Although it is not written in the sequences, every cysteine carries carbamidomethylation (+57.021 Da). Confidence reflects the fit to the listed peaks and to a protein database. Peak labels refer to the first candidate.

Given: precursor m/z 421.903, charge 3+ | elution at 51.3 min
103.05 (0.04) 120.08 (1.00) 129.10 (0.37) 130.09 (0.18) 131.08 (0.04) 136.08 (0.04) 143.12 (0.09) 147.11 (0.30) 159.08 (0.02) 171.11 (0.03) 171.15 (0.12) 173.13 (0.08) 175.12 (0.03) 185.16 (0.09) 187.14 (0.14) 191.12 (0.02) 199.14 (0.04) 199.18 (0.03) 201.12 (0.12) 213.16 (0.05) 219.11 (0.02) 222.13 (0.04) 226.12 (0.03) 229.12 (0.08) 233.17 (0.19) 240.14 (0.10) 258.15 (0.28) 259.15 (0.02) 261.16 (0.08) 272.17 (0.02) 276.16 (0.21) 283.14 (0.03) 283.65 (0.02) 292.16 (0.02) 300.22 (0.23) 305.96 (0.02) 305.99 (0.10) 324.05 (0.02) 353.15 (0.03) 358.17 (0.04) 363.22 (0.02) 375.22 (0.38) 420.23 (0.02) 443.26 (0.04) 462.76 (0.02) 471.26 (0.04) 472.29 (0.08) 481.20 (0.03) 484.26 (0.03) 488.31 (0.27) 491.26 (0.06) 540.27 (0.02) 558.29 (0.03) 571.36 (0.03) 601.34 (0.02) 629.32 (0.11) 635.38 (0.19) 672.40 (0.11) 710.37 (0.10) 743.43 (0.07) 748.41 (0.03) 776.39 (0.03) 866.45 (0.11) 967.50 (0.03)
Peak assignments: 120.08 (immonium F); 129.10 (y1-H2O); 130.09 (y1-NH3); 131.08 (int(SA-CO)); 143.12 (int(GI-CO)); 147.11 (y1); 159.08 (int(SA)); 171.11 (int(GI)); 173.13 (int(IS-CO)); 185.16 (int(IV-CO)); 191.12 (int(AF-CO)); 201.12 (int(IS)); 213.16 (int(IV)); 219.11 (int(AF)); 229.12 (int(VE)); 233.17 (int(FI-CO)); 258.15 (y2-H2O); 261.16 (int(FI)); 276.16 (y2); 283.14 (b3-H2O); 358.17 (b4); 375.22 (y3); 443.26 (a5); 471.26 (b5); 488.31 (y4); 558.29 (b6); 629.32 (b7); 635.38 (y5); 776.39 (b8)
Possible peptides:
  GN(+0.98)KGISAFIVEK (confidence 95%)
Modified residues: deamidation on N2
Calculated mass: 1262.6871 Da
Matched intensity: 70%
Cleavages seen: 8 of 11
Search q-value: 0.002
Protein: Butyryl-CoA dehydrogenase (bcd2, Q18AQ1)

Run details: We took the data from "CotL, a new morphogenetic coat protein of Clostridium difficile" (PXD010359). Sample from Clostridioides difficile 630. The sample: strain: 630; material: spores; extract: total spore proteins, urea 8 M. Digestion enzyme: trypsin. Measured on Q Exactive HF (HCD).